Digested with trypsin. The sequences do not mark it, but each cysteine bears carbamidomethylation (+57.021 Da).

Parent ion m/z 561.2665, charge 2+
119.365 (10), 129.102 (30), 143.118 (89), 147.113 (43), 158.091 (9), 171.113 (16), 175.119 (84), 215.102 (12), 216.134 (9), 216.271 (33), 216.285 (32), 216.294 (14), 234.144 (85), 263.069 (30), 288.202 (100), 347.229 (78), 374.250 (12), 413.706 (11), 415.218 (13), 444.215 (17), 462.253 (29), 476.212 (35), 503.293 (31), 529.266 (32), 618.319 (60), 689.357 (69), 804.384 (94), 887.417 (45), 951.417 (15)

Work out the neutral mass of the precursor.
Multiplying (m/z − 1.00728) by 2 gives a neutral mass of 1120.518 Da.

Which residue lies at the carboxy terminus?
R, that is, arginine.

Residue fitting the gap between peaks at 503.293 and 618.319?
Spacing 115.026 -> aspartate (D), residue mass 115.027.

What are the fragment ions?
804.384 = y7, 143.118 = a2, 175.119 = y1, 689.357 = y6, 618.319 = y5, 887.417 = y8-CH4SO, 476.212 = y8²⁺, 529.266 = prec-CH4SO²⁺, 503.293 = y4, 263.069 = internal M(ox)D, 444.215 = y8-CH4SO²⁺, 171.113 = b2, 951.417 = y8, 374.250 = y3, 158.091 = y1-NH3

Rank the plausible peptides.
GLM(ox)DADEAKR [firm, 99%]

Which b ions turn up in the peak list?
b2.

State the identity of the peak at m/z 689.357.
m/z 689.357 corresponds to y6, i.e. the last 6 residues (ADEAKR), charge 1+.